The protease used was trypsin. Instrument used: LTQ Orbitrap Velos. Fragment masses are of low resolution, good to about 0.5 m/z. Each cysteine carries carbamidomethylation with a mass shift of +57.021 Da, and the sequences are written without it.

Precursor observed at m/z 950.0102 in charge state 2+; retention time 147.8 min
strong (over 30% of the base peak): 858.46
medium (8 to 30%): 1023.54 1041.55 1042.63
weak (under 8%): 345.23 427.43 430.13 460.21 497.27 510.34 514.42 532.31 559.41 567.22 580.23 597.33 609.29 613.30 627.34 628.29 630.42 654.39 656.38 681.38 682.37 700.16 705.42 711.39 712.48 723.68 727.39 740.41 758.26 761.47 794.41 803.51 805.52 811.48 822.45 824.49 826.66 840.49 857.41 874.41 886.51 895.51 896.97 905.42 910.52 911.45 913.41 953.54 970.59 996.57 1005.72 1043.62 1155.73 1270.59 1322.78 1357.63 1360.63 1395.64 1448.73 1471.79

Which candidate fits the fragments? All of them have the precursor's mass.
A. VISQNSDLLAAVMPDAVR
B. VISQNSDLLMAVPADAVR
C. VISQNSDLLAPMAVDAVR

Answer C: VISQNSDLLAPMAVDAVR. Tally of matched b and y ions: 11 for A, 11 for B and 14 for C.

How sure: near certain
Fragment matches: y8 = 858.46, y10 = 1042.63, b10 = 1041.55, b10-18 = 1023.54, b9 = 970.59, y9-18 = 911.45, y7 = 761.47, y14 = 1471.79, y3 = 345.23, b8 = 857.41, y4 = 460.21, y11 = 1155.73, y10 13C = 1043.62, y6 = 630.42, b9-17 = 953.54, y12 = 1270.59, a5 = 514.42, y13 = 1357.63